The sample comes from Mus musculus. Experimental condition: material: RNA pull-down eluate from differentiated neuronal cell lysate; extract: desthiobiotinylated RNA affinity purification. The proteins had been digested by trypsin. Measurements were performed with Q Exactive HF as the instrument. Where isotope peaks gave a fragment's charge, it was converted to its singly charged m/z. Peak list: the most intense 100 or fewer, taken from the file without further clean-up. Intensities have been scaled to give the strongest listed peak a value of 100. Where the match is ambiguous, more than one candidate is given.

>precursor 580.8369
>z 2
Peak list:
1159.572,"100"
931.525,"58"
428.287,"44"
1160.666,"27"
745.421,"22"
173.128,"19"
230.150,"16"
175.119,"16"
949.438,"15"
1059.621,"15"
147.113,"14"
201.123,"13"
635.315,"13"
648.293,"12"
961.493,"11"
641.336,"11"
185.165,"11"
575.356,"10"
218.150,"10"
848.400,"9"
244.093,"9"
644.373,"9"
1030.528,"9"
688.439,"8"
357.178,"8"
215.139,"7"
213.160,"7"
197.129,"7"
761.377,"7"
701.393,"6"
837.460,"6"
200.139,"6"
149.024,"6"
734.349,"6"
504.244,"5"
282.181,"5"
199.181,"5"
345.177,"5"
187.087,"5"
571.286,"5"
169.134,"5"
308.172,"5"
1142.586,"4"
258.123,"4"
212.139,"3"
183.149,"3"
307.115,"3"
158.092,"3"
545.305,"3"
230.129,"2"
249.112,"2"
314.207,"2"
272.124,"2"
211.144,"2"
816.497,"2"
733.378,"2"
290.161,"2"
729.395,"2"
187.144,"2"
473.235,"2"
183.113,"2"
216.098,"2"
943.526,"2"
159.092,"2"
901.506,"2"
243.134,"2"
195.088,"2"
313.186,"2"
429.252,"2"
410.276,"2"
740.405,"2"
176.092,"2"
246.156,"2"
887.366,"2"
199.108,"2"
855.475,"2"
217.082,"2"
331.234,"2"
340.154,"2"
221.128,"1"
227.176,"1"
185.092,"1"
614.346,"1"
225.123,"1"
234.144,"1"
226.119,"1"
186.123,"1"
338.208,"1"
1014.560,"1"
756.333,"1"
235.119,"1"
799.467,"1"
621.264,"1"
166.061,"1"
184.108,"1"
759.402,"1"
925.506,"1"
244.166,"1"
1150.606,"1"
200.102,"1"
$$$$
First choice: TKDQLFPLAK
Estimated confidence: 99%
Other candidates: none close
PTMs: none | Elemental formula: C54H89N13O15 | Calculated mass: 1159.6601 Da | Precursor mass error: -0.7 ppm | Cleavages seen: 9 of 9 | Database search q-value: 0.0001 | Neutral mass: 1159.659 Da | Order not fixed by the main ion series: none
Peak identities: 147.113 is y1, 218.150 is y2, 331.234 is y3, 428.287 is y4, 575.356 is y5, 688.439 is y6, 816.497 is y7, 931.525 is y8, 1059.621 is y9, 230.150 is b2, 345.177 is b3, 473.235 is b4, 943.526 is b8, 1014.560 is b9, 200.139 is y2-H2O, 201.123 is y2-NH3, 314.207 is y3-NH3, 410.276 is y4-H2O, 799.467 is y7-NH3, 212.139 is b2-H2O, 925.506 is b8-H2O, 1160.666 is precursor, 282.181 is internal-PLA, 357.178 is internal-DQL, 429.252 is internal-FPLA, 504.244 is internal-DQLF